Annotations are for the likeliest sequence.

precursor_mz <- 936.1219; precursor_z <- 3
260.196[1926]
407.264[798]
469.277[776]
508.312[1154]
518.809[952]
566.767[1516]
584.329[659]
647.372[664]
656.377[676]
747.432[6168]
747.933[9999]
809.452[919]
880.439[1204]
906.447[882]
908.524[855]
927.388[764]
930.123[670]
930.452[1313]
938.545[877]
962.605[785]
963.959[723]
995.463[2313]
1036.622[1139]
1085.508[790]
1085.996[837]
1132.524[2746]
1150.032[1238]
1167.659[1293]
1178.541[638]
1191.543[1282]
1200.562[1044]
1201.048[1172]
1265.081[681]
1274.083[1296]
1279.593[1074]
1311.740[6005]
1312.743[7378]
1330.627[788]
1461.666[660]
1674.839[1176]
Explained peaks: 260.196 is y2+ +LK; 407.264 is y3+ +F; 508.312 is y4+ +T; 880.439 is y7+ +NEE; 995.463 is y8+ +D; 1132.524 is y9+ +H; 566.767 is y9++; 1279.593 is y10+ +F; 1674.839 is b14+; 906.447 is b15++ +H; 963.959 is b16++ +D; 1085.508 is b18++ +NE; 1150.032 is b19++ +E; 1200.562 is b20++ +T; 1274.083 is b21++ +F; 1330.627 is b22++ +L; 1191.543 is b20-H2O++; 1265.081 is b21-H2O++; 930.123 is p-H2O+++; 930.452 is p-NH3+++
Best hit: RLVRPEVDVMC(cam)TAFHDNEETFLK 0.90
Mods: carbamidomethylation on C11 | Elemental formula: C122H192N34O38S2 | Theoretical neutral mass: 2805.3578 Da | Mass error: -5.0 ppm | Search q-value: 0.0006 | Source protein: Albumin (ALB, P02768) | Neutral mass: 2805.344 Da | Order not fixed by the main ion series: R1-A13, N17-E18

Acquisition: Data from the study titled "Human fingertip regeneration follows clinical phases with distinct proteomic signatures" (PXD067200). Sample from Homo sapiens. Conditions of this sample: material: wound fluid; clinical group: fingertip amputation wound; treatment: silicone finger cap. Digestion protease: trypsin. Spectra from Q Exactive HF.